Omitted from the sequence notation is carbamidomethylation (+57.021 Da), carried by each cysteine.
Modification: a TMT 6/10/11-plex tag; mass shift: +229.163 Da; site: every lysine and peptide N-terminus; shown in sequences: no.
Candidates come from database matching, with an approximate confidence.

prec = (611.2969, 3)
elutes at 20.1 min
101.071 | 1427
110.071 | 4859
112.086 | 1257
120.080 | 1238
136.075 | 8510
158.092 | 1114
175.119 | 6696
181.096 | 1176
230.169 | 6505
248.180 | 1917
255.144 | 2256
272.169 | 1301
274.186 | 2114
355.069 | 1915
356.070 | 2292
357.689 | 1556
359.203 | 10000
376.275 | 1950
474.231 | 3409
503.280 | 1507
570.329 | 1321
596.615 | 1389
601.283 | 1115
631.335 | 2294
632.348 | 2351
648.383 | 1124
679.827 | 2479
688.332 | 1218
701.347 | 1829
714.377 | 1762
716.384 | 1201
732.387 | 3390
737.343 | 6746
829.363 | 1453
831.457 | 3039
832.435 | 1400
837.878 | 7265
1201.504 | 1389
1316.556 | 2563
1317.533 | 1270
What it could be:
* WSQTVYQVDDSPR plus a sodium ion in place of a proton (+21.982 Da), site not determined (fairly high)
Measured neutral mass: 1830.869 Da
Marked peaks:
| m/z | ion |
|---|---|
| 101.071 | Imm-Q |
| 112.086 | Imm-R-17 |
| 136.075 | Imm-Y |
| 158.092 | y1-17 |
| 175.119 | y1 |
| 230.169 | cleaved tag |
| 255.144 | y2-17 |
| 272.169 | y2 |
| 359.203 | y3 |
| 474.231 | y4 |
| 503.280 | b2 |
| 601.283 | y10^2 |
| 631.335 | b3 |
| 714.377 | b4-18 |
| 732.387 | b4 |
| 831.457 | b5 |

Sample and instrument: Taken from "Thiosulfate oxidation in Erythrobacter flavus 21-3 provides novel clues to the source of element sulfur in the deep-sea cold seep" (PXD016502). The biological source of the sample is Qipengyuania flava. The study asks how the cold-seep bacterium Erythrobacter flavus 21-3, which lacks the Sox complex, oxidises thiosulfate and makes zero-valent sulfur. TMT proteomics compared cells grown in 2216E medium with or without 40 mM thiosulfate, harvested at 18 h and 36 h, in three biological replicates. Candidate genes were then tested with knockout mutants. Sample conditions: strain: 21-3; genome: CP032228; material: cells; genotype: wild type; medium: 2216E marine broth in artificial seawater. The digestion used trypsin. Mass spectrometer Q Exactive Plus, fragmentation HCD.